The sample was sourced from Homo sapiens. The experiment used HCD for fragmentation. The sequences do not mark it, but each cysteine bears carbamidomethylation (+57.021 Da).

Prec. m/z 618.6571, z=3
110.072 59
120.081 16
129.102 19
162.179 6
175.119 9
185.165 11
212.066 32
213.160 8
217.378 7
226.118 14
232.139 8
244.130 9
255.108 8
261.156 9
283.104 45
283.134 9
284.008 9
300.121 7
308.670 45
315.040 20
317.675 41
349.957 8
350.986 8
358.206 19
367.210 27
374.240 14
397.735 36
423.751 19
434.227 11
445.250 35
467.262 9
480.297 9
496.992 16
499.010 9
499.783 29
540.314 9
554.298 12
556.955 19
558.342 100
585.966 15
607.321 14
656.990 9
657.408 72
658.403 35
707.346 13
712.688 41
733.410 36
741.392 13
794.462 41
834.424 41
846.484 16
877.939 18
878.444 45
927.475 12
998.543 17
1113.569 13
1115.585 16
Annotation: y1 at 175.119, y2 at 232.139, y4 at 445.250, y5 at 558.342, y6 at 657.408, y7 at 794.462, y7 2+ at 397.735, y9 at 998.543, y9 2+ at 499.783, y10 at 1113.569, y15 2+ at 834.424, y16 2+ at 877.939, b7 at 741.392, parent 2+ at 927.475, int(VI-CO) at 185.165, int(VI) at 213.160, int(DK) at 244.130, int(SPD) at 300.121, imm(H) at 110.072, imm(F) at 120.081
Proposed peptide: VSPDKDVDGFHVINVGR, 99%
Molecular formula: C81H128N24O26
Calculated mass: 1852.9432 Da
Explained intensity: 45%
Backbone bonds with an ion: 10 of 16
Neutral mass: 1852.949 Da